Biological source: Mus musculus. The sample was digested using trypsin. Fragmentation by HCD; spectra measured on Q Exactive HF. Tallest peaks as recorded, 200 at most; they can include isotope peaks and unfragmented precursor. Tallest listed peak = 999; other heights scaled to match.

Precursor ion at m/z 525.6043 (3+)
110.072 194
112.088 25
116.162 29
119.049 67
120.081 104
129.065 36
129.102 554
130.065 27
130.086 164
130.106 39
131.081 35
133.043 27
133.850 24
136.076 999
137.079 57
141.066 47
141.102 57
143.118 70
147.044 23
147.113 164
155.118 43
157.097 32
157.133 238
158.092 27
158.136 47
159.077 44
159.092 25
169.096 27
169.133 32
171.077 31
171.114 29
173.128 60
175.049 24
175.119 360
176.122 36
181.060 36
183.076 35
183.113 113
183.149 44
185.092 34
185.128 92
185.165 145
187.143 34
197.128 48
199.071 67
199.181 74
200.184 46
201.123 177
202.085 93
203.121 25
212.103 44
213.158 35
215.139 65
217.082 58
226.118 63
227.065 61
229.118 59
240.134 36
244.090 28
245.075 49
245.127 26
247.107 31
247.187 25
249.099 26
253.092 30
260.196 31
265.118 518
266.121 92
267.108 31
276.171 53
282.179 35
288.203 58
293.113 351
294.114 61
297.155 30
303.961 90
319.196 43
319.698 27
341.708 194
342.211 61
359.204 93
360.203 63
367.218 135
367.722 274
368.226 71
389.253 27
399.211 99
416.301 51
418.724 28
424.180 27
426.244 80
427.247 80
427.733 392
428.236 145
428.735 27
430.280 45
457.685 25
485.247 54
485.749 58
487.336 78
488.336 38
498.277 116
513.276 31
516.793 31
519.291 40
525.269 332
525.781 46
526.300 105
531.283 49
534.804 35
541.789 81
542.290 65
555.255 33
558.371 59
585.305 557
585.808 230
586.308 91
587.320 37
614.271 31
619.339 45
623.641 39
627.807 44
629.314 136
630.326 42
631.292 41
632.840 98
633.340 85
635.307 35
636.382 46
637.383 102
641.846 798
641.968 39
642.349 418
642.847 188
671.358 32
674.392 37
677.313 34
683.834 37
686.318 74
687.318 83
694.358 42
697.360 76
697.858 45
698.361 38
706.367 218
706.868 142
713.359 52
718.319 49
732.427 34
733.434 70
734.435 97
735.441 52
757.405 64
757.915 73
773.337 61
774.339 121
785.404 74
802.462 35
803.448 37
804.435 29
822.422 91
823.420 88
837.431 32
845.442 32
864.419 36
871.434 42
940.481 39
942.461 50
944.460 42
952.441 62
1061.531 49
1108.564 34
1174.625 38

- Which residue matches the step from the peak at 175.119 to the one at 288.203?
  gap=113.084; residue=leucine or isoleucine (L/I); residue mass=113.084

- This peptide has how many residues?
  Residues: 13.

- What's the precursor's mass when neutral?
  The calculation (m/z − 1.00728) × 3 returns 1573.791 Da.

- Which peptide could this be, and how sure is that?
  1. YEISIDGDRHTLR 0.99

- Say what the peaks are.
  immonium Y 136.08; y11²⁺ 641.85; y10²⁺ 585.31; a2 265.12; y11²⁺+i 642.35; y7²⁺ 427.73; y1 175.12; b2 293.11; y10²⁺+i 585.81; y12²⁺ 706.37; immonium H 110.07; y5²⁺ 341.71; y11²⁺+2i 642.85; internal IS 201.12; y11³⁺ 428.24; y12²⁺+i 706.87; internal IS-H2O 183.11; y11-H2O²⁺ 632.84; a2+i 266.12; y10²⁺+2i 586.31; y11-H2O²⁺+i 633.34; y9²⁺ 541.79; y12-H2O²⁺ 697.36; y9²⁺+i 542.29; internal TL 215.14; b2+i 294.11; y5²⁺+i 342.21; internal IS-CO 173.13; internal ID 229.12; y8²⁺+i 485.75; y2 288.20; immonium Y+i 137.08; y8²⁺ 485.25; internal TL-H2O 197.13; y12-H2O²⁺+i 697.86; y12-H2O²⁺+2i 698.36; y1+i 176.12; internal TL-CO 187.14; y7-NH3 837.43; y7-H2O²⁺ 418.72; y3 389.25; y1-NH3 158.09; immonium R-NH3 112.09